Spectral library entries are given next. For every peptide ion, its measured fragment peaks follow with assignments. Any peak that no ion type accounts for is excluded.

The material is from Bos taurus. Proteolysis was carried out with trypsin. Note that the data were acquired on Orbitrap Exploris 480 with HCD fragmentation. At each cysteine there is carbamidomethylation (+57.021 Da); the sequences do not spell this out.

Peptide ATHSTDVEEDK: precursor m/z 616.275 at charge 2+
110.071	100	imm. H
129.102	29	y1-H2O
130.086	18	y1-NH3
145.097	10	a2
147.113	31	y1
173.092	6	b2
207.087	3	int HS-H2O
225.098	14	int HS
239.114	11	int TH
244.129	5	y2-H2O
245.113	3	y2-NH3
262.139	40	y2
292.140	15	b3-H2O
304.114	6	int STD
310.151	19	b3
373.171	14	y3-H2O
391.182	14	y3
397.182	8	b4
403.181	4	int STDV
441.172	7	int HSTD
480.220	3	b5-H2O
502.213	5	y4-H2O
520.224	13	y4
521.227	32	y9-H2O 2+
530.232	65	y9 2+
571.751	8	y10-H2O 2+
580.756	13	y10 2+
595.246	3	b6-H2O
607.270	9	parent-H2O 2+
613.257	13	b6
619.293	17	y5
694.315	4	b7-H2O
712.326	10	b7
734.319	10	y6
817.357	3	y7-H2O
835.367	28	y7
841.368	9	b8
904.389	8	y8-H2O
922.399	81	y8
970.407	4	b9
1059.458	14	y9
1085.438	3	b10
Estimated confidence: near certain, 99%